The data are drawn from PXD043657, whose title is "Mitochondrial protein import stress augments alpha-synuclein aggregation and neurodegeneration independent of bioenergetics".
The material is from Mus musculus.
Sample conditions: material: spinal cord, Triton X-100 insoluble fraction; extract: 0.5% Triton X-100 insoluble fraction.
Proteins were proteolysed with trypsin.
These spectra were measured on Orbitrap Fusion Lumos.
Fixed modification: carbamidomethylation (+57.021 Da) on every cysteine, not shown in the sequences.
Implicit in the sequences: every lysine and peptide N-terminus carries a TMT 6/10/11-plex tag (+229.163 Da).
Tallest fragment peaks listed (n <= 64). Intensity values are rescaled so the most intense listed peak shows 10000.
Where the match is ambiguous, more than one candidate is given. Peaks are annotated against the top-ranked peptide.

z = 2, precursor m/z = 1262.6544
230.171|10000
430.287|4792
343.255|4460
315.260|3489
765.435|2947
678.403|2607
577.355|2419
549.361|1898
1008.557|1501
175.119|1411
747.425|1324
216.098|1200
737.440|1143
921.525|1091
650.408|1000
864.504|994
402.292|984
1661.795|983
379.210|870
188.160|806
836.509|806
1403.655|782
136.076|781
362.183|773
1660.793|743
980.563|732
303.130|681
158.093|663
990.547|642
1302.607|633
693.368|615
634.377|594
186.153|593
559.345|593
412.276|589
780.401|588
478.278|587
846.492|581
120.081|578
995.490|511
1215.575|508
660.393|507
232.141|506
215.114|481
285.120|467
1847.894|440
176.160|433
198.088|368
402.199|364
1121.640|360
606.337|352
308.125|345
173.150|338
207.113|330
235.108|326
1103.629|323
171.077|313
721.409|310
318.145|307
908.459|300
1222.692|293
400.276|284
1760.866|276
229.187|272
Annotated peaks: y1 +R (175.119), y2 +G (232.141), y3 +F (379.210), y4 +V (478.278), y5 +Q (606.337), y6 +S (693.368), y7 +S (780.401), y8 +Q (908.459), y9 +S (995.490), y11 +GY (1215.575), y12 +S (1302.607), y13 +T (1403.655), y16 +GSI (1660.793), b1 +L (343.255), b2 +S (430.287), b3 +F (577.355), b4 +T (678.403), b5 +S (765.435), b6 +V (864.504), b7 +G (921.525), b8 +S (1008.557), b9 +I (1121.640), b10 +T (1222.692), y1-NH3 (158.093), y2-NH3 (215.114), y3-NH3 (362.183), b2-H2O (412.276), b3-H2O (559.345), b4-H2O (660.393), b5-H2O (747.425), b6-H2O (846.492), b8-H2O (990.547), b9-H2O (1103.629), a1 (315.260), a2 (402.292), a3 (549.361), a4 (650.408), a5 (737.440), a6 (836.509), a8 (980.563), int SQ-H2O (198.088), int SF-CO (207.113), int SQ (216.098), int SF (235.108), int SQS-H2O (285.120), int SQS (303.130), int SGY (308.125), int SSQV (402.199), imm. F (120.081), imm. Y (136.076), whole tag (230.171), y16 M+1 (1661.795)
Best candidate: LSFTSVGSITSGYSQSSQVFGR (99%)
Mods: only the fixed ones | Chemical formula: C108[13C]4H175N28[15N]O37 | Theoretical neutral mass: 2523.2808 Da | Cleavages seen: 20 of 21 | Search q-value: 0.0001 | Protein match: Neurofilament light polypeptide (Nefl, P08551) | Position in protein: 401-422 | Neutral mass: 2523.294 Da